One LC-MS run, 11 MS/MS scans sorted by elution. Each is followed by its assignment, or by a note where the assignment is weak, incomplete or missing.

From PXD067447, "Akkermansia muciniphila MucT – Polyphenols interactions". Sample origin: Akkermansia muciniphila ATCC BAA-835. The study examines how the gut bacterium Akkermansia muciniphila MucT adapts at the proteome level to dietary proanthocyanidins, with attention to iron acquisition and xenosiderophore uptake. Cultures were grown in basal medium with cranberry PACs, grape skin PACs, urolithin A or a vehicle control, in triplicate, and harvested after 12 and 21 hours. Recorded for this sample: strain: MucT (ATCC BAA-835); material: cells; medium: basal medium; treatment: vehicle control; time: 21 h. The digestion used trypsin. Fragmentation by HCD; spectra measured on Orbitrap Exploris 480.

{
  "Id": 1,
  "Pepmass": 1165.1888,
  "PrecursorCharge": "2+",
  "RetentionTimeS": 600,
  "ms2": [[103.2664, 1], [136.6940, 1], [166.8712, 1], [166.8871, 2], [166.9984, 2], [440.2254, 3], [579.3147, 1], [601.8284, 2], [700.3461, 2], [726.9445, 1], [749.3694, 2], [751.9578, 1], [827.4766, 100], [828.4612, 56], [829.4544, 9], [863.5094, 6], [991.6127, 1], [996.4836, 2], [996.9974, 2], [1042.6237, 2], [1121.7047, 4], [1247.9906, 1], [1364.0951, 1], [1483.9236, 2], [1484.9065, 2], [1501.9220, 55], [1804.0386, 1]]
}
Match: unknown

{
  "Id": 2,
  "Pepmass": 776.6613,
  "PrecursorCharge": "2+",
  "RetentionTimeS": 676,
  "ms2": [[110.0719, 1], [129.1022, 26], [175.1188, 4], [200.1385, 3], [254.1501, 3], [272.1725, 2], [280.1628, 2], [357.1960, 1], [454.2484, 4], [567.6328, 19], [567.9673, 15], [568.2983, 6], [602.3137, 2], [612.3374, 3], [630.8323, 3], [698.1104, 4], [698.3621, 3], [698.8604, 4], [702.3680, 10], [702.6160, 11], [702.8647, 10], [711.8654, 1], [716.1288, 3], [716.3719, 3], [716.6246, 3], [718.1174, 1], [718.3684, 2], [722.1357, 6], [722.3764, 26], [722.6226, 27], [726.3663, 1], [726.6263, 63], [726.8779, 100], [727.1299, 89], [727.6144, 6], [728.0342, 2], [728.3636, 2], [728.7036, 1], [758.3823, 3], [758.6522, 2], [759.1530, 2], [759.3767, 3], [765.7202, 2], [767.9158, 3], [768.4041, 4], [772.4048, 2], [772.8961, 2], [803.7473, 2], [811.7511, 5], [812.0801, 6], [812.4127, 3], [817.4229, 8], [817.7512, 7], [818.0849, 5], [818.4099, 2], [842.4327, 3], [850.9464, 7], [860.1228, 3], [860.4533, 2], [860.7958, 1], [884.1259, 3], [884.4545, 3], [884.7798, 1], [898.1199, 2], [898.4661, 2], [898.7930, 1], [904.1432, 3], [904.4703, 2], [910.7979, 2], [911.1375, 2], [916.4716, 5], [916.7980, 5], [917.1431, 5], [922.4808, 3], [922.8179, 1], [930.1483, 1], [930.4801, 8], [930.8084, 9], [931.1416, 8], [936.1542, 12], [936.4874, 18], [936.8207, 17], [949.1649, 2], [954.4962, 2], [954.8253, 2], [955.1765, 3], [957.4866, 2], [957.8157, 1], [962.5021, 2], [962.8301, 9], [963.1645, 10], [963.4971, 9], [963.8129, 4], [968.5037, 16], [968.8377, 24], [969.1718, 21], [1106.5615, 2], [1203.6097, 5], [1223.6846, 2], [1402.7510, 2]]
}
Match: unassigned

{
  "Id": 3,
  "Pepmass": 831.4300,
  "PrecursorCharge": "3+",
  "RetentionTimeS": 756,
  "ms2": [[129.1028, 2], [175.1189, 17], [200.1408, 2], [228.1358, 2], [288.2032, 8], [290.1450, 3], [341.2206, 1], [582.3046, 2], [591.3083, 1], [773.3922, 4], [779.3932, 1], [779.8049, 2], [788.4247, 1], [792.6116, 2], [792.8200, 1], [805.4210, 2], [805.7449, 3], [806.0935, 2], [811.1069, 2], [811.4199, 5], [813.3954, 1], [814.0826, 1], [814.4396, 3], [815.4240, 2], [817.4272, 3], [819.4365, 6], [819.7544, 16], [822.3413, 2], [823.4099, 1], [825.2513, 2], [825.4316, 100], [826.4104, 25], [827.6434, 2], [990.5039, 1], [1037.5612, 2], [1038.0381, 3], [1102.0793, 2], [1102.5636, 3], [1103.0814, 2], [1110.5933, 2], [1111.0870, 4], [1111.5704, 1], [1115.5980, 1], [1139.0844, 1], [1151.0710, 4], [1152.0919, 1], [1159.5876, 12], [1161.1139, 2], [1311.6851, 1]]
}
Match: NLLVSGANERQEQPRQPREDR
Est. probability: 80%
Lower-ranked matches: something else (confidence 20%)
Annotated peaks:
175.12 → y1
200.14 → a2
228.14 → b2
290.15 → y2
341.22 → b3
582.30 → y9-H2O(2+)
591.31 → y9(2+)
825.43 → p-H2O(3+)
1037.56 → b18(2+)
1102.08 → b19(2+)
1151.07 → b20-NH3(2+)
1159.59 → b20(2+)
1311.69 → b12

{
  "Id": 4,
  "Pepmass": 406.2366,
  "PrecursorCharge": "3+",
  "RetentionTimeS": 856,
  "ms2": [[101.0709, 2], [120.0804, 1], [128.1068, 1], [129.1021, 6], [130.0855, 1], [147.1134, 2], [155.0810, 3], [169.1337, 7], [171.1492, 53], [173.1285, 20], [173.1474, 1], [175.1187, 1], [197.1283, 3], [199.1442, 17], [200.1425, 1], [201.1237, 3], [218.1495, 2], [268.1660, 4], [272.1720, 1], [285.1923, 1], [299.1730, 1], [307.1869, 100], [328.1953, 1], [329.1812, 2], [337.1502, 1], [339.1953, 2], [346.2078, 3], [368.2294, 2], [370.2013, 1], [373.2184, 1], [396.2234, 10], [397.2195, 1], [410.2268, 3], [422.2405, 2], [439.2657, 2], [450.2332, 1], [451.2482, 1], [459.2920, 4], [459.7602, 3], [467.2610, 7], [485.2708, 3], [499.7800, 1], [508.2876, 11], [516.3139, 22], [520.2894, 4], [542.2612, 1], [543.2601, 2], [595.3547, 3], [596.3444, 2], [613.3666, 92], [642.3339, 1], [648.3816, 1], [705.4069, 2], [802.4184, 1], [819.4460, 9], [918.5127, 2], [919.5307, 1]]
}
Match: unidentified
A peptide near this m/z would explain some peaks: TVPVNGKFTPR (3+, m/z 405.90): y1 175.12, b2 201.12, y2 272.17, y3 373.22, y4 520.29, y5 648.38, y6 705.41, y7 819.45, y8 918.51

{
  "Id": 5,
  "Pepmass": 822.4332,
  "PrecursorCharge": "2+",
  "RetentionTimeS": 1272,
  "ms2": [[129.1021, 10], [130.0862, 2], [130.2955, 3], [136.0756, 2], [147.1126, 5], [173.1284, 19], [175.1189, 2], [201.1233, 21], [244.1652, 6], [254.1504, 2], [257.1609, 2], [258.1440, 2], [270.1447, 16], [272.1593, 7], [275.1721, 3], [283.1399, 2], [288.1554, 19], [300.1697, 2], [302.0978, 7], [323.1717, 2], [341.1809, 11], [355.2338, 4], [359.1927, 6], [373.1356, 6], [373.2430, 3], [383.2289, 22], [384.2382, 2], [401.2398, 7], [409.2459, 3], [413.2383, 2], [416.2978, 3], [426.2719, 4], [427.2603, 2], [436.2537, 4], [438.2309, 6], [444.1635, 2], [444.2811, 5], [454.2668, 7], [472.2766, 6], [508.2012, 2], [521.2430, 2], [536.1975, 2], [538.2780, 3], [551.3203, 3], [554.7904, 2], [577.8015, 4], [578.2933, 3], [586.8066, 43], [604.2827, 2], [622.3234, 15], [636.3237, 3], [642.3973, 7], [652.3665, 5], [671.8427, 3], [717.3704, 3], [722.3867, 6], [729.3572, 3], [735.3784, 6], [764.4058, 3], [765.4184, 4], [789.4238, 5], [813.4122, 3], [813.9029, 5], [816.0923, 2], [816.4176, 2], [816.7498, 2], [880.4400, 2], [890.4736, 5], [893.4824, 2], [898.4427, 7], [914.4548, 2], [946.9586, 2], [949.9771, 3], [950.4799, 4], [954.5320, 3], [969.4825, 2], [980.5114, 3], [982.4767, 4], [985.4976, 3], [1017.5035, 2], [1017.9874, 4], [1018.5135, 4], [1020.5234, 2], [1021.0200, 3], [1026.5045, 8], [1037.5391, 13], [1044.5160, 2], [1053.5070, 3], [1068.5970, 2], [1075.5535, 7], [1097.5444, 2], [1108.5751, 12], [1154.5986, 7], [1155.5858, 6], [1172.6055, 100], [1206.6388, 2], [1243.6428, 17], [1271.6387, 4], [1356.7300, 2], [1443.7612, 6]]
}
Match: unknown
A peptide near this m/z would explain some peaks: SISLAPGQTHTLYQK (2+, m/z 822.44): y1 147.11, b2 201.12, y2 275.17, b3 288.16, b4 401.24, b5 472.28, y4 551.32, y5 652.37, y6 789.42, y7 890.47, y9 1075.55, y10 1172.61, y11 1243.64, y12 1356.73, y13 1443.76

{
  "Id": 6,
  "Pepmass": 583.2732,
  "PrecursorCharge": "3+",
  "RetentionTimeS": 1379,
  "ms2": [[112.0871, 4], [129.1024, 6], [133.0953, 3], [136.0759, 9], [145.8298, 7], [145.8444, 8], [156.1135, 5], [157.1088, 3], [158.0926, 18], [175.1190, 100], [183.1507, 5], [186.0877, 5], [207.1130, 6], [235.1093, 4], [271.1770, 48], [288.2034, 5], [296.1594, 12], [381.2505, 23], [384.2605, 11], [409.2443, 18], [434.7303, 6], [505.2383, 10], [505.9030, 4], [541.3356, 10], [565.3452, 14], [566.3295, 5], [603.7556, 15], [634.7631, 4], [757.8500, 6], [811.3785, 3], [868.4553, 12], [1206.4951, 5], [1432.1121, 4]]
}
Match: unidentified

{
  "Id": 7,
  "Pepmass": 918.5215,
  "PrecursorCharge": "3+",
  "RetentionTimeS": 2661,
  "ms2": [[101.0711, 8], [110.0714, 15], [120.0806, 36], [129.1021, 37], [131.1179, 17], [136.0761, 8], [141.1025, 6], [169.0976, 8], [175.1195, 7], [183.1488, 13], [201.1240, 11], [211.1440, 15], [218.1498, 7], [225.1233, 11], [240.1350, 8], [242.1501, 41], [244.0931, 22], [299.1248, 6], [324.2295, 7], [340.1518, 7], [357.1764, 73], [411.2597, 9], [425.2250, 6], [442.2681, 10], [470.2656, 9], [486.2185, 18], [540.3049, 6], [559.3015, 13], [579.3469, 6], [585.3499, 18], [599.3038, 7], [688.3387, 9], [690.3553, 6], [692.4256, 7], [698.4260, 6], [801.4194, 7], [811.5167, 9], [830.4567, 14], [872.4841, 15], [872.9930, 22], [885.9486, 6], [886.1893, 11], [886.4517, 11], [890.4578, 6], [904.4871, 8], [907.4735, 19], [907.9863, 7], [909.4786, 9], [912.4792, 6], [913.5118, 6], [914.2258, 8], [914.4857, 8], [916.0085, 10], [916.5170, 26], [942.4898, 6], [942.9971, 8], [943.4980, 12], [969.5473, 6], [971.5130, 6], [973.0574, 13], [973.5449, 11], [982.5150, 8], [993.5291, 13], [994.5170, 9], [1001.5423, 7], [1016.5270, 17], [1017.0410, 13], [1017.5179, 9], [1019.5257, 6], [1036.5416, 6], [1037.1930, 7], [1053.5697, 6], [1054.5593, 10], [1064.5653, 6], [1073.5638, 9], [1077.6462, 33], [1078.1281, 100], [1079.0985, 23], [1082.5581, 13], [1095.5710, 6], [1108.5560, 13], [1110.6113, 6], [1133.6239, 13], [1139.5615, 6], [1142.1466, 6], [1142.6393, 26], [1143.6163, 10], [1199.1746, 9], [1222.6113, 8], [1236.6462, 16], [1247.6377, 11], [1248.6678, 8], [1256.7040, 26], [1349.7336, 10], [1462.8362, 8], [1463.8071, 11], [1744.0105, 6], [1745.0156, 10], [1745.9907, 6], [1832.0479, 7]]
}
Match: no peptide assigned

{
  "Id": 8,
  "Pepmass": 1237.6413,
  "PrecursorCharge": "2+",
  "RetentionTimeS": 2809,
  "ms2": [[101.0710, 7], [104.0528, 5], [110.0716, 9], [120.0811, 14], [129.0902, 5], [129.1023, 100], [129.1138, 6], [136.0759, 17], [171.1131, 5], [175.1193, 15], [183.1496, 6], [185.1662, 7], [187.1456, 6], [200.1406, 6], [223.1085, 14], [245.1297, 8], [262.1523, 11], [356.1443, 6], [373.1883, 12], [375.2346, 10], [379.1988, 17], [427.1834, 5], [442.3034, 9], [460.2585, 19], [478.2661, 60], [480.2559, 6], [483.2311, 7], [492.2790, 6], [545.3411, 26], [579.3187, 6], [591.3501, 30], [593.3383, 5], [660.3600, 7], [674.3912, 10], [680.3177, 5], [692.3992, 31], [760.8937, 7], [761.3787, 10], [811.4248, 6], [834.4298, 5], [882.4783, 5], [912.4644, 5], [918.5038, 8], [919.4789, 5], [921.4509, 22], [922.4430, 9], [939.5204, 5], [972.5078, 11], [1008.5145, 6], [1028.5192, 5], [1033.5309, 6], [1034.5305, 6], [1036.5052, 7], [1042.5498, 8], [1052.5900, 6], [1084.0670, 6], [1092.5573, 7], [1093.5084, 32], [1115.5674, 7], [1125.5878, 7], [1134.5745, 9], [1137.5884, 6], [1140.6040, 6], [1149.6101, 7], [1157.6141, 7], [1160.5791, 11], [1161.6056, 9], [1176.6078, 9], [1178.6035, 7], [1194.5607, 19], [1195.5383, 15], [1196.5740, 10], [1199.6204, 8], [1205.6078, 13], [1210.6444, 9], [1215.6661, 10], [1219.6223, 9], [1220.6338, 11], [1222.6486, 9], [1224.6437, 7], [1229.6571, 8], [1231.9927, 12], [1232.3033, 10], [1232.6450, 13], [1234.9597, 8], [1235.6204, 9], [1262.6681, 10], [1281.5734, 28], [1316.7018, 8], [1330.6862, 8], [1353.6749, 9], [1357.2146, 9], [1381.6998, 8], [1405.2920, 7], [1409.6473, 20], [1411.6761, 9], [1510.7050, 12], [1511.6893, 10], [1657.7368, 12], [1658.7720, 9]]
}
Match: unidentified

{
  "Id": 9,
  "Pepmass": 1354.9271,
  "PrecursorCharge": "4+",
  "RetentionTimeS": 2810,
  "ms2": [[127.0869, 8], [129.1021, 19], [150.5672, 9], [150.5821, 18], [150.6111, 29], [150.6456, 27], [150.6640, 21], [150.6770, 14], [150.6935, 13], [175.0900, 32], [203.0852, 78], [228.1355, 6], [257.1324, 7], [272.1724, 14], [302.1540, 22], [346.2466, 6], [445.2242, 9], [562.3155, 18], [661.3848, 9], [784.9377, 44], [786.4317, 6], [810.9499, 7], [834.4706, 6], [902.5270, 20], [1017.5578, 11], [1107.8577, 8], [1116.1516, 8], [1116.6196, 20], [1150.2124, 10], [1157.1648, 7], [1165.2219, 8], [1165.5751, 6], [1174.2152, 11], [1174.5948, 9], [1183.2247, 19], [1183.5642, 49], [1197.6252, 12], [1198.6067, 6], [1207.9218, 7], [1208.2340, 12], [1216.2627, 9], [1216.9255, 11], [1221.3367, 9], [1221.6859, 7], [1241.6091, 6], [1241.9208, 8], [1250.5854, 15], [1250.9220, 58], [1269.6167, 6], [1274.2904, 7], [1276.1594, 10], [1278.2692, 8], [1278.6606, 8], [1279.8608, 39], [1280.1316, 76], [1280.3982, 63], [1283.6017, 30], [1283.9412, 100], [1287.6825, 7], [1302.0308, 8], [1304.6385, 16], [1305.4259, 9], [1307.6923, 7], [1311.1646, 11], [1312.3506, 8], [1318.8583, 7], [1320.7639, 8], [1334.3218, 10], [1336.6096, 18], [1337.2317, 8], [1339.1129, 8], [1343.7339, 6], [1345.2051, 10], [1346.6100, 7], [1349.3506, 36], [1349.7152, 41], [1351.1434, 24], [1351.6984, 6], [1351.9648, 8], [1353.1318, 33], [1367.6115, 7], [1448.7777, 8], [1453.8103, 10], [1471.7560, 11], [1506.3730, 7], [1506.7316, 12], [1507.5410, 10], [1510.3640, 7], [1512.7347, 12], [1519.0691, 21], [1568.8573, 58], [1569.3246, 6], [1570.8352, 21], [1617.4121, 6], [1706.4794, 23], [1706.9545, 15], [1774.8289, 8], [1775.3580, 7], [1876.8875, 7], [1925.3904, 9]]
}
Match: unidentified

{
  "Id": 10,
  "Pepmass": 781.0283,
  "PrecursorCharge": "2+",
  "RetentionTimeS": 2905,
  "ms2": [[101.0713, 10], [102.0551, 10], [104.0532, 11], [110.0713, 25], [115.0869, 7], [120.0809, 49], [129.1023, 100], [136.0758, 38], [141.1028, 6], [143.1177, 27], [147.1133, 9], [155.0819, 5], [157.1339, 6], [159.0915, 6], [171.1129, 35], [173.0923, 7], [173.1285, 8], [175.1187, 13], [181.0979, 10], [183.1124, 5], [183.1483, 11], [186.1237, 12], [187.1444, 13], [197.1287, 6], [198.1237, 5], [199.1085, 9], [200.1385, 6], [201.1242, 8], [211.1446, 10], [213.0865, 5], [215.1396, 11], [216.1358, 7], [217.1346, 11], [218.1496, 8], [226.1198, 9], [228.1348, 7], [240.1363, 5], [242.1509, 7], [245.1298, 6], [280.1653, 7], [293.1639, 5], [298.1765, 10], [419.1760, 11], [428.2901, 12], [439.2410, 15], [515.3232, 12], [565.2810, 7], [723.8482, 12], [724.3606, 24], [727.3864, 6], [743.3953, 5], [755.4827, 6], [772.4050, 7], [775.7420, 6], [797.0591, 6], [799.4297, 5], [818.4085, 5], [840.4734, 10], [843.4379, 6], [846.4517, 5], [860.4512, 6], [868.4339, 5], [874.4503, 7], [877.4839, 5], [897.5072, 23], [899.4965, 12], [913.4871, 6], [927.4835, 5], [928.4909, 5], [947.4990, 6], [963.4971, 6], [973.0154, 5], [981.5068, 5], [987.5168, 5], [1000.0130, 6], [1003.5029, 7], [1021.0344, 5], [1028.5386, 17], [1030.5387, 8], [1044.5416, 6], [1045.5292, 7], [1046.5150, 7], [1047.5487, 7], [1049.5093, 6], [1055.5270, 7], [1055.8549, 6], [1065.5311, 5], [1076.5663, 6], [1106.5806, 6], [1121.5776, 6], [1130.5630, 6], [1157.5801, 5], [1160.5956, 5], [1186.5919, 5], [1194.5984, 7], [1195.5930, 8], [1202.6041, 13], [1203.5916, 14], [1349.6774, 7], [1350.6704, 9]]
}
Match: unknown

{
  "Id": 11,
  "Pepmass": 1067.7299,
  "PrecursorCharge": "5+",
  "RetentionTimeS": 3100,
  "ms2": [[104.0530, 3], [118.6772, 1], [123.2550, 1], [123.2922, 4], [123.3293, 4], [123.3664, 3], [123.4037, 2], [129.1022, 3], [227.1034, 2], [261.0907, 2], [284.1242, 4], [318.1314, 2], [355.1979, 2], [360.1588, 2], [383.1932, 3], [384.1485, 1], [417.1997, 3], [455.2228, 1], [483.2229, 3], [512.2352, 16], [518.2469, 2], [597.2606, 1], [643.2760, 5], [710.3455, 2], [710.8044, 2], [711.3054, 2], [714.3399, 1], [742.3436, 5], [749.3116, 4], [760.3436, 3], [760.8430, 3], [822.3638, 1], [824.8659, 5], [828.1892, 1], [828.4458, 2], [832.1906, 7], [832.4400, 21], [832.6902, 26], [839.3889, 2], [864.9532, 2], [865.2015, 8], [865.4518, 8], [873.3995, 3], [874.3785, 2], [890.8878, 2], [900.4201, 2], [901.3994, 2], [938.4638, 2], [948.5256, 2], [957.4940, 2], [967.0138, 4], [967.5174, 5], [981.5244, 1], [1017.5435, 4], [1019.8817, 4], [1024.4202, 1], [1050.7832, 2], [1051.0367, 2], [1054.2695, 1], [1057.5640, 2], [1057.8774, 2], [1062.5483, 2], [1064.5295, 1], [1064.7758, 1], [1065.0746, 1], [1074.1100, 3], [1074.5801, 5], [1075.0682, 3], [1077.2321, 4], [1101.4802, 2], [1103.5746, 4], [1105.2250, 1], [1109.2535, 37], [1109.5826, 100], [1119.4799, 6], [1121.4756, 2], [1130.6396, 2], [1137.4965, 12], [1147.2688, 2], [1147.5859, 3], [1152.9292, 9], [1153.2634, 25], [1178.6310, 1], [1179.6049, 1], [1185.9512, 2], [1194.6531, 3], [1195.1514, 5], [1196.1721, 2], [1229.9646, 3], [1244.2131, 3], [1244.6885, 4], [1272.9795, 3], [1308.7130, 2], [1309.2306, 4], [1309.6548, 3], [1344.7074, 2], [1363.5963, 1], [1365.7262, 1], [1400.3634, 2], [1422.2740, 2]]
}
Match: no peptide assigned